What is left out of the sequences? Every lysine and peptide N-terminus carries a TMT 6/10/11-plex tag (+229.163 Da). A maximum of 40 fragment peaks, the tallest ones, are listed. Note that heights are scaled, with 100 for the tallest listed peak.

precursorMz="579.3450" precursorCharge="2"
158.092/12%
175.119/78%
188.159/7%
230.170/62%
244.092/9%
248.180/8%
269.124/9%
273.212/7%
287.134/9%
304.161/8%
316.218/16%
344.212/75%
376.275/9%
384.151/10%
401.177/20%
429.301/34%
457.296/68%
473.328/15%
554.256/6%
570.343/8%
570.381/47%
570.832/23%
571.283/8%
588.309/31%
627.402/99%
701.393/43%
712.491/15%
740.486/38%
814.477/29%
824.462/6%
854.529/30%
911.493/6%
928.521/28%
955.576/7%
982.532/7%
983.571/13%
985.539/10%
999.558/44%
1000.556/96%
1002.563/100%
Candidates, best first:
1. NILGLNER - 0.99
Formula: C47[13C]4H89N14[15N]O15
Calculated mass: 1156.6767 Da
Error: -1.1 ppm
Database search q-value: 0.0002
Protein: Kynurenine formamidase (KFase, Q9VMC9)
Observed mass: 1156.675 Da
Order not shown by the fragments: none
Marked peaks:
ion	m/z
y1	175.119
y2	304.161
y5	588.309
y6	701.393
y7	814.477
b1	344.212
b2	457.296
b3	570.381
b4	627.402
b5	740.486
b6	854.529
b7	983.571
y1-NH3	158.092
y2-NH3	287.134
y3-NH3	401.177
y5-NH3	571.283
a1	316.218
a2	429.301
a5	712.491
a7	955.576
prec-H2O++	570.343
prec-NH3++	570.832
internal-NE	244.092
cleaved tag	230.170

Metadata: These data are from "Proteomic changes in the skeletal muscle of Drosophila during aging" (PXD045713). The sample derives from Drosophila melanogaster. Sample details: run type: fraction series; strain: w1118; material: thorax (skeletal muscle), male; mixed conditions: age 1 week and 8 weeks; fraction: 1. The digesting enzyme was trypsin. Note that the data were acquired on Orbitrap Fusion with HCD fragmentation.